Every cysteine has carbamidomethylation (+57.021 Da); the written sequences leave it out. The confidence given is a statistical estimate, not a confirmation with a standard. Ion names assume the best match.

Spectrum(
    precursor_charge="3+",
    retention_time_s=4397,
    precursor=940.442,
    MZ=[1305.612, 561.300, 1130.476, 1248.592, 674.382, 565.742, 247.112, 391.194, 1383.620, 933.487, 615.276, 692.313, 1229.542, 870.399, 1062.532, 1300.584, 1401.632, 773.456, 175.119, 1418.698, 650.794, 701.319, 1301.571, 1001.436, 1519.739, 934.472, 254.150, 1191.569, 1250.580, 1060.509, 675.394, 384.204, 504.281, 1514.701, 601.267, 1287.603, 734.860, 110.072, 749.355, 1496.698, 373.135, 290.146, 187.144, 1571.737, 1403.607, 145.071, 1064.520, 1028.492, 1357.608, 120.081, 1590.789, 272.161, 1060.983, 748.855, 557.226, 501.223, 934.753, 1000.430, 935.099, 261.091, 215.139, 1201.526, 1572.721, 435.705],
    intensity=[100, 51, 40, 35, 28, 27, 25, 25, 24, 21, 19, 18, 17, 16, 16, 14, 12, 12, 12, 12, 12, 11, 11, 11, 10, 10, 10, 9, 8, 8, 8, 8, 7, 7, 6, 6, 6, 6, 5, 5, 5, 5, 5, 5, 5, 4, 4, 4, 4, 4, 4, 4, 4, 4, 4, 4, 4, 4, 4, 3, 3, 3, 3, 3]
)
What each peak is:
  175.119 y1+ +R
  290.146 y2+ +D
  391.194 y3+ +T
  504.281 y4+ +L
  561.300 y5+ +G
  674.382 y6+ +L
  773.456 y7+ +V
  933.487 y8+ +C
  1062.532 y9+ +E
  1191.569 y10+ +E
  1248.592 y11+ +G
  1305.612 y12+ +G
  1418.698 y13+ +I
  1519.739 y14+ +T
  1590.789 y15+ +A
  384.204 b3+ +FVH
  870.399 b7+
  435.705 b7++
  1001.436 b8+ +M
  501.223 b8++
  1130.476 b9+ +E
  565.742 b9++
  1229.542 b10+ +V
  615.276 b10++
  1300.584 b11+ +A
  650.794 b11++
  1401.632 b12+ +T
  701.319 b12++
  1514.701 b13+ +I
  1571.737 b14+ +G
  1287.603 y12-H2O+
  557.226 b9-NH3++
  1383.620 b12-H2O+
  692.313 b12-H2O++
  1496.698 b13-H2O+
  748.855 b13-H2O++
  749.355 b13-NH3++
  187.144 int(TI-CO)
  215.139 int(TI)
  254.150 int(VAT-H2O)
  261.091 int(ME)
  272.161 int(VAT)
  373.135 int(GGEE)
  110.072 imm. H
  120.081 imm. F
Proposed sequence: FVHPCTQMEVATIGGEECVLGLTDR (high, 99%)
PTMs: only the fixed ones
Molecular formula: C119H191N33O40S3
Theoretical neutral mass: 2818.3088 Da
Explained intensity: 84%
Bond coverage: 19 of 24
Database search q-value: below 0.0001
Protein's organism: Mus musculus
Neutral mass: 2818.304 Da
Residues the ladder does not order: F1-H3, P4-Q7

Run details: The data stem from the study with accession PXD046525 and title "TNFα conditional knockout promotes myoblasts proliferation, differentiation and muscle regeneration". The sample is from Mus musculus. Experimental condition: material: primary myoblasts; genotype: floxed control (Tnf flox); time: 2 days differentiation; extract: cytoplasmic protein fraction. Cleavage enzyme: trypsin. For these measurements the instrument was Orbitrap Exploris 480 and fragmentation was done by HCD.